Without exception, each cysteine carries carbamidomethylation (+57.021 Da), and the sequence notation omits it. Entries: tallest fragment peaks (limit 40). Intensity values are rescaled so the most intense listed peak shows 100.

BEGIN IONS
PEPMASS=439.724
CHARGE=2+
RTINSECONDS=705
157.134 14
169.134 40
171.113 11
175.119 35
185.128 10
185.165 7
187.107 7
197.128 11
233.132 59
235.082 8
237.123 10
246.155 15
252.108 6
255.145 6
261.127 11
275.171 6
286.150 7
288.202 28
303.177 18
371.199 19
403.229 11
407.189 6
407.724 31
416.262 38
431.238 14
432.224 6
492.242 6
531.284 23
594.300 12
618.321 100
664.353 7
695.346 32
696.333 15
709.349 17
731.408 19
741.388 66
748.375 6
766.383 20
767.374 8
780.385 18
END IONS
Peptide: M(+15.99)LSDIQR - high, 99%
Formula: C35H63N11O13S | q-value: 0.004 | Precursor neutral mass: 877.433 Da
Identified fragments: y1 = 175.119 | y2 = 303.177 | y3 = 416.262 | y4 = 531.284 | y5 = 618.321 | y6 = 731.408 | b2 = 261.127 | y2-NH3 = 286.150 | b2-CH4SO = 197.128 | a2 = 233.132 | precursor-CH4SO 2+ = 407.724
Looks chimeric with: IATYANAR, 2+, precursor 440.24. Ions: b2 = 185.128 | y2 = 246.155 | y4 = 431.238 | y5 = 594.300 | y6 = 695.346 | y7 = 766.383

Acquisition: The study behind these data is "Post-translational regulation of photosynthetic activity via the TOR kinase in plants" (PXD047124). The biological material was derived from Nicotiana benthamiana. The study asks how TOR kinase regulates the chloroplast ppGpp synthase RSH3. Proteomic runs in Nicotiana benthamiana leaves test proximity labelling of proteins by TurboID-LST8 against a TurboID-YFP control (with or without co-expressed RSH3-GFP, 30 min or 2 h biotin). They also map phosphosites on immunoprecipitated RSH3 N-terminal region-GFP after TOR inhibition with AZD-8055 or a mock control. Recorded for this sample: material: leaf; treatment: biotin labelling; extract: streptavidin enrichment of biotinylated proteins. Proteins were digested with trypsin. The fragmentation method was HCD, and the measurements were made on Q Exactive.